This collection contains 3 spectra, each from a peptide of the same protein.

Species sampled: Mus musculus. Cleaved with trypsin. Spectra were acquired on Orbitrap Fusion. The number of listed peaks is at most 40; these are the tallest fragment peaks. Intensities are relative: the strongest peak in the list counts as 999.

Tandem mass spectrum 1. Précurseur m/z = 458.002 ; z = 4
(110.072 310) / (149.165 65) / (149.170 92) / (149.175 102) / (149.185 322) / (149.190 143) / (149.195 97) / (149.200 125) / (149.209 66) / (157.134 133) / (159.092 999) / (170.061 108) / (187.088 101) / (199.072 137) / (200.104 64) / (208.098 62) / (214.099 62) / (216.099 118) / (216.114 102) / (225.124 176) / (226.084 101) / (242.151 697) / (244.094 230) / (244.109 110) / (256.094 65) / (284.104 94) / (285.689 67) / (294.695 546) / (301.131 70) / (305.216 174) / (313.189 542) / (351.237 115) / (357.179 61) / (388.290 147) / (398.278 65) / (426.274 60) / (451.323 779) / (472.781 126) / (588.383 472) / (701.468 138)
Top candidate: LQALDTGWNELHK[+304.2071]
P(correct): 0.99
Fragment assignments:
m/z 159.092: Imm-W
m/z 451.323: y1
m/z 242.151: b2
m/z 294.695: y2++
m/z 313.189: b3
m/z 588.383: y2
m/z 110.072: Imm-H
m/z 244.094: internal-NE
m/z 225.124: b2-NH3
m/z 305.216: whole tag
m/z 701.468: y3
m/z 472.781: y5++
m/z 216.099: internal-NE-CO
m/z 351.237: y3++
m/z 244.109: internal-GW
m/z 216.114: internal-GW-CO
m/z 226.084: internal-NE-H2O
m/z 301.131: internal-WN
m/z 398.278: a4
m/z 200.104: internal-QA
m/z 357.179: internal-NEL
m/z 426.274: b4

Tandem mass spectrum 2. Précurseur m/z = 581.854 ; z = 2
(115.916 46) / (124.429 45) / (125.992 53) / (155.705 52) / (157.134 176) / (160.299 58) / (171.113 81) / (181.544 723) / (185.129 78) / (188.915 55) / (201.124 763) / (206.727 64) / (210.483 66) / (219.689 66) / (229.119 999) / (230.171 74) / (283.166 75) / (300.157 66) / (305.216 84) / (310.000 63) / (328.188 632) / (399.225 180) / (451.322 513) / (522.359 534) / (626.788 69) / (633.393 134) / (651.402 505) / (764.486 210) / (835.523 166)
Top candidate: DLVAIEAK[+304.2071]
P(correct): 0.99
Fragment assignments:
m/z 229.119: b2
m/z 201.124: a2
m/z 328.188: b3
m/z 522.359: y2
m/z 451.322: y1
m/z 651.402: y3
m/z 764.486: y4
m/z 399.225: b4
m/z 157.134: internal-AI-CO
m/z 835.523: y5
m/z 633.393: y3-H2O
m/z 305.216: whole tag
m/z 171.113: internal-VA
m/z 185.129: internal-AI

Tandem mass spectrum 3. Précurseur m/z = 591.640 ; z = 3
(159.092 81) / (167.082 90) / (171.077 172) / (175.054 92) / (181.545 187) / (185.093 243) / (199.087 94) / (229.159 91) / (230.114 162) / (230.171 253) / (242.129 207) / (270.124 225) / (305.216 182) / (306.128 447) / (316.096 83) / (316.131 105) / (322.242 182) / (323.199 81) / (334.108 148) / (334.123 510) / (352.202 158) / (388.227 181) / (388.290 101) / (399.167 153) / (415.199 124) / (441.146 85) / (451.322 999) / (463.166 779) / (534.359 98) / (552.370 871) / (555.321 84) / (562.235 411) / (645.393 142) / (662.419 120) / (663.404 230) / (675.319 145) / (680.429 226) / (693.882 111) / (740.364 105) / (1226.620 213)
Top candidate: M[+15.9949]WEVLESTTQTK[+304.2071]
P(correct): 0.99
Fragment assignments:
m/z 451.322: y1
m/z 552.370: y2
m/z 463.166: b3
m/z 334.123: b2
m/z 306.128: a2
m/z 562.235: b4
m/z 663.404: y3-NH3
m/z 680.429: y3
m/z 270.124: b2-CH4SO
m/z 305.216: whole tag
m/z 230.114: internal-TQ
m/z 399.167: b3-CH4SO
m/z 675.319: b5
m/z 415.199: internal-WEV
m/z 662.419: y3-H2O
m/z 316.131: internal-WE
m/z 740.364: b6-CH4SO
m/z 534.359: y2-H2O
m/z 159.092: Imm-W

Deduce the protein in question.
Spectrin beta chain, non-erythrocytic 1 (Sptbn1, Q62261).